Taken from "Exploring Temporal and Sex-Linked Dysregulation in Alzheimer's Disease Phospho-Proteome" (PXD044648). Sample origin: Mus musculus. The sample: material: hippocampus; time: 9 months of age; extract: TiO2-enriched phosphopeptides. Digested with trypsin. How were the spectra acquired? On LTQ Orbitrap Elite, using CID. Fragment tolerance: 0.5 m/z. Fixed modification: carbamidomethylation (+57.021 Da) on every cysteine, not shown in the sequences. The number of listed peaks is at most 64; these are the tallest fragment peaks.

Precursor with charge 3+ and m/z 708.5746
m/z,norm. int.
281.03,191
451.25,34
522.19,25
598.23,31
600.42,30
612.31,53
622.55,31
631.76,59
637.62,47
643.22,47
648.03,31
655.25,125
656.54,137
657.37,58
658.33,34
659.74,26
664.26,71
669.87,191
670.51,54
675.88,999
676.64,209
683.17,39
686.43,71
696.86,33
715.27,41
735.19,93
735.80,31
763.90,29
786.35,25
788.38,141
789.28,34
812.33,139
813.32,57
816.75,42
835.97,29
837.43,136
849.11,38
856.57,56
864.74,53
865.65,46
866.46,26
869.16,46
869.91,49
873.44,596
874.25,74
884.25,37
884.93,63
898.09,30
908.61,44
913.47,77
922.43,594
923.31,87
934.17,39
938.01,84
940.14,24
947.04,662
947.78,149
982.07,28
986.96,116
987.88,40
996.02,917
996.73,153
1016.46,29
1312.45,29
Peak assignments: 281.03 y2, 451.25 y4, 598.23 y5, 655.25 y6, 786.35 y7, 1016.46 y9, 1312.45 y11, 683.17 b5, 812.33 b6, 612.31 b9 2+, 669.87 b10 2+, 735.19 b11 2+, 763.90 b12 2+, 837.43 b13 2+, 922.43 b15 2+, 996.02 b16 2+, 686.43 b11-H3PO4 2+, 788.38 b13-H3PO4 2+, 816.75 b14-H3PO4 2+, 873.44 b15-H3PO4 2+, 947.04 b16-H3PO4 2+, 986.96 b16-H2O 2+, 675.88 p-H3PO4 3+, 813.32 b6 isotope
Proposed peptide: KEES[+79.9663]EES[+79.9663]EDDMGFGLFD
How sure: almost certain
Mass error: +0.8 ppm; Intensity explained: 70%; Species: Mus musculus